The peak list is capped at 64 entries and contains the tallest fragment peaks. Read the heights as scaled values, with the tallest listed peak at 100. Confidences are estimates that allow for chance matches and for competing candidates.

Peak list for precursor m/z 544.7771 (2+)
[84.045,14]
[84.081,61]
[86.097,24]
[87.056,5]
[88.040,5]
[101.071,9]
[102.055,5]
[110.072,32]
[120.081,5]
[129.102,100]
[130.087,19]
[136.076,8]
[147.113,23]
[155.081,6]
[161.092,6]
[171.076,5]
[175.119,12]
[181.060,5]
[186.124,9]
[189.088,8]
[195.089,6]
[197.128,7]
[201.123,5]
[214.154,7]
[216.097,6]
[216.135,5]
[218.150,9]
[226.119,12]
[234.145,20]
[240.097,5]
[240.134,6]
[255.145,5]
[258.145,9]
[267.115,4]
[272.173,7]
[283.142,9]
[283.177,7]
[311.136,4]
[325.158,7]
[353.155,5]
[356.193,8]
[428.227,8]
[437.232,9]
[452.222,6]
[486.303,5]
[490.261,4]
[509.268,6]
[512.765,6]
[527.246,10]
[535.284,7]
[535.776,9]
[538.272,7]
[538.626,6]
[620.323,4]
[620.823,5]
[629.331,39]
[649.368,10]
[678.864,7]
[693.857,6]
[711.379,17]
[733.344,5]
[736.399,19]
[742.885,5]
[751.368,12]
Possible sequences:
1) ASGHSYTLPR: 0.99
Monoisotopic mass: 1087.5411 Da
Mass error: -1.3 ppm
Bond coverage: 6 of 9
From protein: UPF3 regulator of nonsense transcripts homolog B (yeast) (Upf3b, Q3ULL6)
Location: 301-310
Taxon: Mus musculus
Measured neutral mass: 1087.540 Da
Residues whose order the peaks leave open: A1-G3, T7-L8
Explained peaks:
mz,ion
175.119,y1
272.173,y2
486.303,y4
649.368,y5
736.399,y6
437.232,y7^2+
216.097,b3
353.155,b4
255.145,y2-17
428.227,y7-18^2+
535.776,p-18^2+
86.097,immonium L/I
110.072,immonium H
136.076,immonium Y

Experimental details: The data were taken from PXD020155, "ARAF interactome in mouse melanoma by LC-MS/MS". The origin of the sample is Mus musculus. Proteins were subjected to digestion with trypsin. Recorded with HCD fragmentation (instrument: Q Exactive HF-X).